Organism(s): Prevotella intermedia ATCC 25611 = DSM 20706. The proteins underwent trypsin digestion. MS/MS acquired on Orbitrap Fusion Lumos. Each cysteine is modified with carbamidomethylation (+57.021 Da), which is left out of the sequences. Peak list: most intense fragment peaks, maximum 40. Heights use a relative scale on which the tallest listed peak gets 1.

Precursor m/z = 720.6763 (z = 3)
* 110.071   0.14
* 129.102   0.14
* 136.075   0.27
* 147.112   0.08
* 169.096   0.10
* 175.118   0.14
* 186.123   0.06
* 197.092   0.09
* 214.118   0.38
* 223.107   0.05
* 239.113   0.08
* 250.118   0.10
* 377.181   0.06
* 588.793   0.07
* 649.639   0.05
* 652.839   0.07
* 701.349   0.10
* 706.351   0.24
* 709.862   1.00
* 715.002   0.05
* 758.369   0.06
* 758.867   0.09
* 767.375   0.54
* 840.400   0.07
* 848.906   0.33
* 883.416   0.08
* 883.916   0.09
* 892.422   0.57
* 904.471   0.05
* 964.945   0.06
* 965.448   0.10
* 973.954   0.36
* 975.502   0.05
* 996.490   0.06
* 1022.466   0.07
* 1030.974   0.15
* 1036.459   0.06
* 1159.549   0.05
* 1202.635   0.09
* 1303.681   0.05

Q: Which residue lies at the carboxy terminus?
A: Arginine, i.e. R.

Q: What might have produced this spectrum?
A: VNYSYDNKYFGEVSYRR
Confidence: very strong, 99%
Other candidates: none

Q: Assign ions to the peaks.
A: [(136.075, "imm. Y"), (175.118, "y(1)"), (186.123, "a(2)"), (197.092, "b(2)-NH3"), (214.118, "b(2)"), (377.181, "b(3)"), (588.793, "y(9)²⁺"), (649.639, "y(15)³⁺"), (652.839, "y(10)²⁺"), (701.349, "y(11)-NH3²⁺"), (709.862, "y(11)²⁺"), (715.002, "p-NH3³⁺"), (758.369, "y(12)-H2O²⁺"), (758.867, "y(12)-NH3²⁺"), (767.375, "y(12)²⁺"), (840.400, "y(13)-NH3²⁺"), (848.906, "y(13)²⁺"), (883.416, "y(14)-H2O²⁺"), (883.916, "y(14)-NH3²⁺"), (892.422, "y(14)²⁺"), (964.945, "y(15)-H2O²⁺"), (965.448, "y(15)-NH3²⁺"), (973.954, "y(15)²⁺"), (996.490, "y(8)-NH3"), (1022.466, "y(16)-NH3²⁺"), (1030.974, "y(16)²⁺"), (1159.549, "y(9)-NH3")]